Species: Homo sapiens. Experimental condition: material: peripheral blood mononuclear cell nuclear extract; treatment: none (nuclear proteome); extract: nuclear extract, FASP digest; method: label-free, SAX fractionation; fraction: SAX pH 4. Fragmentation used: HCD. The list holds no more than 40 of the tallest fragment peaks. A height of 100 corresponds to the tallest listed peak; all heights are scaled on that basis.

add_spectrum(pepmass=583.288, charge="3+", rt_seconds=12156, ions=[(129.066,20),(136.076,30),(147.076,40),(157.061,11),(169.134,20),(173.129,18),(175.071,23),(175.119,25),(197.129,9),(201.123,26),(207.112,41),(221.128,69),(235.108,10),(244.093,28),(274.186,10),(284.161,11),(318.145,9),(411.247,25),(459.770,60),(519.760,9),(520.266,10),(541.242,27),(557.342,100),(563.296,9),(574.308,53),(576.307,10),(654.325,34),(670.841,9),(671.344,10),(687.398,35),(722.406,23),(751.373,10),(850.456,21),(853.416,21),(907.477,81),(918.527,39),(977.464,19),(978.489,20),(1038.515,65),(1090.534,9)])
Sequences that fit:
#1 SSSFTSIMGYLYHVR - secure
Modifications: none
Calculated mass: 1746.8399 Da
Intensity explained: 52%
Backbone bonds with an ion: 10 of 14
Protein match: Zinc finger protein 512 (ZNF512, Q96ME7)
Protein's organism: Homo sapiens
Observed mass: 1746.842 Da
Residues the ladder does not order: S3-S6
Peaks accounted for: 175.119 = y1 | 274.186 = y2 | 411.247 = y3 | 574.308 = y4 | 687.398 = y5 | 850.456 = y6 | 907.477 = y7 | 1038.515 = y8 | 519.760 = y8++ | 576.307 = y9++ | 175.071 = b2 | 157.061 = b2-H2O | 244.093 = b3-H2O | 147.076 = a2 | 173.129 = int. SI-CO | 201.123 = int. SI | 207.112 = int. SF-CO | 235.108 = int. SF | 136.076 = imm. Y | 520.266 = y8++ 13C